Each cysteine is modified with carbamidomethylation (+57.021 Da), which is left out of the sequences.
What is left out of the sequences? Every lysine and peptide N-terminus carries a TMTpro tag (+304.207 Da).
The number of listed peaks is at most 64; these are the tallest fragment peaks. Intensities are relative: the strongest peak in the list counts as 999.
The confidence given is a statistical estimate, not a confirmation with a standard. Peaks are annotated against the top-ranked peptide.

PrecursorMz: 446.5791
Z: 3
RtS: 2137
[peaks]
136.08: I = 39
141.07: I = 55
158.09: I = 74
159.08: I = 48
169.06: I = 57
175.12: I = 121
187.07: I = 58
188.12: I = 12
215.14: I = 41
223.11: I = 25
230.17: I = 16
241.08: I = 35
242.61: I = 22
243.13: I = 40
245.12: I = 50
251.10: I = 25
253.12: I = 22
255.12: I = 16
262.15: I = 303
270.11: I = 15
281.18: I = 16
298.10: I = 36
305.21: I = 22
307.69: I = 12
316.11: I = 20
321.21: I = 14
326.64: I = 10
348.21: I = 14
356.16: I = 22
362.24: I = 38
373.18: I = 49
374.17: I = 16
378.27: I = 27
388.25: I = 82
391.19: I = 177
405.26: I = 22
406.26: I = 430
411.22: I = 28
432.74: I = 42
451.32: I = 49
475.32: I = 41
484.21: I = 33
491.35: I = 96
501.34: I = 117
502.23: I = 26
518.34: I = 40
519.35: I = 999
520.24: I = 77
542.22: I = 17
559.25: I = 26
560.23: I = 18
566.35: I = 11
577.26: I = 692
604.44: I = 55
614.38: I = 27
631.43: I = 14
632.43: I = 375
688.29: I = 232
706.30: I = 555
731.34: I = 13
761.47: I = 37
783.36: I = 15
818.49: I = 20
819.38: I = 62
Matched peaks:
y1 +R	175.12
y2 +S	262.15
y3 +E	391.19
y4 +E	520.24
y5 +G	577.26
y6 +E	706.30
y7 +L	819.38
b1 +T	406.26
b2 +L	519.35
b3 +L	632.43
b4 +E	761.47
b5 +G	818.49
y1-NH3	158.09
y2-NH3	245.12
y3-H2O	373.18
y3-NH3	374.17
y4-H2O	502.23
y5-H2O	559.25
y5-NH3	560.23
y6-H2O	688.29
b2-H2O	501.34
a1	378.27
a2	491.35
a3	604.44
internal EG-CO	159.08
internal EG-H2O	169.06
internal EG	187.07
internal LE-CO	215.14
internal LE	243.13
internal EGE-H2O	298.10
internal EGE	316.11
tag ion	305.21
ID: TLLEGEESR
Match confidence: 0.99
Other possibilities: none close
Mods: only the fixed ones; Monoisotopic mass: 1336.7159 Da; Explained intensity: 85%; Order taken from the database: none

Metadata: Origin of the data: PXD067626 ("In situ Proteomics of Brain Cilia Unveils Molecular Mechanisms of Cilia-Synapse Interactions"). Source species: Mus musculus. Experimental condition: extract: streptavidin-enriched biotinylated proteins; fraction: fraction 2. enzyme=trypsin. Fragmentation mode: HCD.